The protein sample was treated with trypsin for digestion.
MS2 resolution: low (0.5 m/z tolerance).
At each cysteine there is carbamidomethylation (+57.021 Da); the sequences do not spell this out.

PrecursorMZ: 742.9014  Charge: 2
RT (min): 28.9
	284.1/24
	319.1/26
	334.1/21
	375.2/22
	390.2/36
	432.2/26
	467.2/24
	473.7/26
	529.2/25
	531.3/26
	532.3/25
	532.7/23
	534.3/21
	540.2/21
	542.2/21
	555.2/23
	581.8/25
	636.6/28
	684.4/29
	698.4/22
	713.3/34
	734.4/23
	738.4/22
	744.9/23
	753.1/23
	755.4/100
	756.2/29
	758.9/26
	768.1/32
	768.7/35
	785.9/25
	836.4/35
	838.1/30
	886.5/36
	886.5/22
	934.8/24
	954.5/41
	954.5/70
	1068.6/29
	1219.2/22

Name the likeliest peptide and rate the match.
FGNVLQAGVGQAPAR
Estimated probability: 99%

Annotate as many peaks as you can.
755.4,y8
954.5,y10
886.5,b9
390.2,a4
713.3,b7-NH3
756.2,y8 iso1
531.3,b5
319.1,b3
698.4,y7
738.4,y8-NH3
534.3,y11²⁺
542.2,y5